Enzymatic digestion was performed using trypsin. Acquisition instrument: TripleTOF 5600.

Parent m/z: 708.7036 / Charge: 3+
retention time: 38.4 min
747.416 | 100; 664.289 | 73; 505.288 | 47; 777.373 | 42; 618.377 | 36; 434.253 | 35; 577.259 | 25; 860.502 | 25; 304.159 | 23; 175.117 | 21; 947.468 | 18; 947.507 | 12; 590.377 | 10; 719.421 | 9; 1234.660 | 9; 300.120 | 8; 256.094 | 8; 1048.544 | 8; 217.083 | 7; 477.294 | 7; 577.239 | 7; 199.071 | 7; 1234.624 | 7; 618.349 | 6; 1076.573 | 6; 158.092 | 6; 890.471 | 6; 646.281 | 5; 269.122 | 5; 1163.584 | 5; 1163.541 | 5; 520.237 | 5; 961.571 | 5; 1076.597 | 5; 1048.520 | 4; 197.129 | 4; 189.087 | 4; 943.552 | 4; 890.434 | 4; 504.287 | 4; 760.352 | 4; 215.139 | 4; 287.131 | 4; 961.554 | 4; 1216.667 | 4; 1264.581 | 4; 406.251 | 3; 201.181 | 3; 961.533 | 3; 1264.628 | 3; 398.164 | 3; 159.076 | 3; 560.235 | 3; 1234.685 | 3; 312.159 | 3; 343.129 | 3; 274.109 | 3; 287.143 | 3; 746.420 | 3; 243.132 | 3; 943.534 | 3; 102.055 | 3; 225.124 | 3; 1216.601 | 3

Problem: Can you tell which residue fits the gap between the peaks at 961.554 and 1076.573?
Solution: Spacing 115.019 -> aspartate (D), residue mass 115.027.

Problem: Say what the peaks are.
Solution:
m/z 175.117: y1
m/z 304.159: y2
m/z 520.237: y4
m/z 577.259: y5
m/z 664.289: y6
m/z 777.373: y7
m/z 890.471: y8
m/z 947.468: y9
m/z 1048.520: y10
m/z 1163.541: y11
m/z 1264.581: y12
m/z 434.253: b1
m/z 505.288: b2
m/z 618.377: b3
m/z 747.416: b4
m/z 860.502: b5
m/z 961.554: b6
m/z 1076.573: b7
m/z 1234.660: b9
m/z 158.092: y1-NH3
m/z 287.131: y2-NH3
m/z 560.235: y5-NH3
m/z 646.281: y6-H2O
m/z 760.352: y7-NH3
m/z 943.534: b6-H2O
m/z 477.294: a2
m/z 590.377: a3
m/z 719.421: a4
m/z 159.076: int TG
m/z 189.087: int TD-CO
m/z 197.129: int LT-H2O
m/z 199.071: int TD-H2O
m/z 215.139: int LT
m/z 217.083: int TD
m/z 225.124: int LE-H2O
m/z 243.132: int LE
m/z 102.055: imm. E

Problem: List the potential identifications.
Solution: [iTRAQ8plex]-EALELTDTGLLSGSEER
P(correct): 99%
Could also be: nothing close

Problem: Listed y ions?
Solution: y1, y2, y4, y5, y6, y7, y8, y9, y10, y11 and y12.

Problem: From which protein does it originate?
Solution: AAA+ ATPase domain-containing protein (DYNC1H1, A0ABI7XU61), residues 1302 to 1318.

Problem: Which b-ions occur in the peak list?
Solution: b1, b2, b3, b4, b5, b6, b7 and b9.

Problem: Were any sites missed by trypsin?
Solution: No, none.